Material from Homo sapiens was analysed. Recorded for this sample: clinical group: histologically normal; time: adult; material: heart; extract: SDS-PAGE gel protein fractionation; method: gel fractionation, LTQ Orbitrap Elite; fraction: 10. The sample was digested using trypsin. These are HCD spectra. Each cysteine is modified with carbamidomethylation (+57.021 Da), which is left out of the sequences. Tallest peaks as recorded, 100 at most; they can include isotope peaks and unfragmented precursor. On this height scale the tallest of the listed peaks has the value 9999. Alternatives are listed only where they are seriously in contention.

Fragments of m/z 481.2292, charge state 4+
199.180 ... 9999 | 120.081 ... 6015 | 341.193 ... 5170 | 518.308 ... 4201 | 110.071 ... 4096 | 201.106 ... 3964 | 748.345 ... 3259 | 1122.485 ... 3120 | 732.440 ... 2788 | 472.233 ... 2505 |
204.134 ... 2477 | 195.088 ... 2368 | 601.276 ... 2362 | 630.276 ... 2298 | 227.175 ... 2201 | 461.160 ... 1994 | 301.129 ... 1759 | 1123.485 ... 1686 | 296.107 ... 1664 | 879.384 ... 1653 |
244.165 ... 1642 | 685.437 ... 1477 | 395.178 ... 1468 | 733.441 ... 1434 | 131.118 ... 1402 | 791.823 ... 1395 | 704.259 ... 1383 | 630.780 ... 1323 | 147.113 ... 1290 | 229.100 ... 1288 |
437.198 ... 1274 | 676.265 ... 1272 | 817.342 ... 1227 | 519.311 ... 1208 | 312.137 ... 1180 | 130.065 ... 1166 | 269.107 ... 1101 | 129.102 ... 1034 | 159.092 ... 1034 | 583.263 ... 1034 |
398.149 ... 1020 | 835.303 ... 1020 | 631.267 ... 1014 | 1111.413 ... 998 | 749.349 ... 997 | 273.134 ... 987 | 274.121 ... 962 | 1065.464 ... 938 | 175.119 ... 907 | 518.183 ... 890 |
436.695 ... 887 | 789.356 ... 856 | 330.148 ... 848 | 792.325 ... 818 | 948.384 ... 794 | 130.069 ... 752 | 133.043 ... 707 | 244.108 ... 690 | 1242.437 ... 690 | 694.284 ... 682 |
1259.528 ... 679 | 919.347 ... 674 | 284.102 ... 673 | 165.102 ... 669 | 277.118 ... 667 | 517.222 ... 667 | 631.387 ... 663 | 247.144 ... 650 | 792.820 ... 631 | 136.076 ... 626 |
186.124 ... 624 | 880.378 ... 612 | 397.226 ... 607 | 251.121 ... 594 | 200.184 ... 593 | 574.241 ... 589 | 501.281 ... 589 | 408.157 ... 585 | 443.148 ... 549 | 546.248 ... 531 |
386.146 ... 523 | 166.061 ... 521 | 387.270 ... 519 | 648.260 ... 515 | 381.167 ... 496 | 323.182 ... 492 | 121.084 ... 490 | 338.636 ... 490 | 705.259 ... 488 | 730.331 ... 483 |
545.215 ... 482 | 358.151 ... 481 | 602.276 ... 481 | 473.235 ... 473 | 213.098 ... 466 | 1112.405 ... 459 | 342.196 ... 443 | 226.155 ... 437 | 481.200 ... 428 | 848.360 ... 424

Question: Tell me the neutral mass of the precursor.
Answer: First m/z − 1.00728, then × 4: 1920.888 Da.

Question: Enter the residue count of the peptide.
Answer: The peptide is 15 residues long.

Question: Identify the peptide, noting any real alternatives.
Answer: LLLCYHGWMFEMHGK (confidence 0.99)

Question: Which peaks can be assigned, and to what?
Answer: y1 147.11; y2 204.13; y3 341.19; y4 472.23; y5 601.28; y6 748.35; y7 879.38; y8 1065.46; y9 1122.49; y10++ 630.28; y12++ 791.82; y13++ 848.36; b2 227.18; y1-H2O 129.10; y2-H2O 186.12; y3-H2O 323.18; y5-H2O 583.26; y6-H2O 730.33; a2 199.18; HG internal 195.09; GW internal 244.11; MH internal 269.11; YH-CO internal 273.13; LC internal 274.12; FE internal 277.12; YH internal 301.13; YHG internal 358.15; HGW internal 381.17; EMH internal 398.15; MFE internal 408.16; CYH internal 461.16; CYHG internal 518.18; FEMH internal 545.22; LCYH internal 574.24; Imm-H 110.07; Imm-F 120.08; Imm-C(cam) 133.04; Imm-Y 136.08; Imm-W 159.09; Imm-F M+1 121.08; a2 M+1 200.18; y3 M+1 342.20; y4 M+1 473.24; y5 M+1 602.28; y10++ M+1 630.78; y6 M+1 749.35; y12++ M+1 792.33; y12++ M+2 792.82; y9 M+1 1123.49

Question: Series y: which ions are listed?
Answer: y1, y2, y3, y4, y5, y6, y7, y8, y9, y10, y12 and y13.

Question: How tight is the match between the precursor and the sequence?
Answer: The theoretical m/z is 481.2282, which gives an error of +2.1 ppm.